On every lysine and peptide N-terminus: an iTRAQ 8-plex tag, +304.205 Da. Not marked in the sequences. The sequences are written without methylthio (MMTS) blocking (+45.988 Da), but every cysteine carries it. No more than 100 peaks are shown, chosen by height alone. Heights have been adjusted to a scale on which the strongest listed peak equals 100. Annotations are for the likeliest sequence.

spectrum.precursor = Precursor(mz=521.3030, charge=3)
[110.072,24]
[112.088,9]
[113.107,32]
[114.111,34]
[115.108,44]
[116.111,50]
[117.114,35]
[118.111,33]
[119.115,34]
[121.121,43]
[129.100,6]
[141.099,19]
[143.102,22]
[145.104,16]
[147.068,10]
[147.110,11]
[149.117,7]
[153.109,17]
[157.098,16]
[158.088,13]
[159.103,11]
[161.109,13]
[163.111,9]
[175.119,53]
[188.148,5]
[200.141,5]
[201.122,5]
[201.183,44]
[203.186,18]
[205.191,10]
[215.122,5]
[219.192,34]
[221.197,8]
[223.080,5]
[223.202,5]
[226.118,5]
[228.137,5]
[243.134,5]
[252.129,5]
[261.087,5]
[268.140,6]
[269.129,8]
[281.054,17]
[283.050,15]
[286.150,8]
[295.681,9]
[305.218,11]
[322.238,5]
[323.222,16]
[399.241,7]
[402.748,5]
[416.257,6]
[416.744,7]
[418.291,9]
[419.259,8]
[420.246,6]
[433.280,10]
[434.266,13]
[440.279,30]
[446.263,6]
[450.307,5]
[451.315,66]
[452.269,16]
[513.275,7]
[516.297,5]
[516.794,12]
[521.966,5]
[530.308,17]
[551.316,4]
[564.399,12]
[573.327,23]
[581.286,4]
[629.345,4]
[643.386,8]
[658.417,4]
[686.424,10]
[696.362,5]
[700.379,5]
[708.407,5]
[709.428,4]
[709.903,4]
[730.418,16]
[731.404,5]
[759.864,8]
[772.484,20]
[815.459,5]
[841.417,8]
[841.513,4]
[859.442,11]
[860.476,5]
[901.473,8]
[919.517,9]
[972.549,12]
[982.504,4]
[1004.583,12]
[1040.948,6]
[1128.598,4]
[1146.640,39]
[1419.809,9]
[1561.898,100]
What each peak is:
parent: 1561.898
y1: 175.119
reporter: 116.111
reporter: 115.108
reporter: 121.121
b7: 1146.640
reporter: 117.114
reporter: 119.115
reporter: 114.111
reporter: 118.111
reporter: 113.107
b2-NH3: 573.327
y4: 530.308
y6: 730.418
b6^2: 516.794
y8: 972.549
b2^2: 295.681
b5: 919.517
y2-NH3: 286.150
y5: 643.386
y3-NH3: 399.241
b4^2: 416.744
y4-NH3: 513.275
y3: 416.257
b4-NH3: 815.459
Top candidate: ERLESLNIQR (prob. 99%)
Mods: only the fixed ones; Calculated mass: 1560.8891 Da; Matched intensity: 44%; Protein's organism: Homo sapiens; Order not shown by the fragments: E1-R2, L3-E4, I8-Q9

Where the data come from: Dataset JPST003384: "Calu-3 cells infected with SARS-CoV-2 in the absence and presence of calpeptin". Sample origin: Homo sapiens. The study examines how the proteome of the human lung adenocarcinoma cell line Calu-3 changes on SARS-CoV-2 infection. Infection was done with and without calpeptin, a cysteine protease inhibitor that acts on the viral protease Mpro and on host cathepsin L and calpain. Each sample was fractionated, apparently by cation exchange, and the fractions were analysed by LC-MS/MS. Conditions of this sample: strain: Calu-3; material: cells. Proteins were cut into peptides with trypsin. Data acquired on TripleTOF 5600.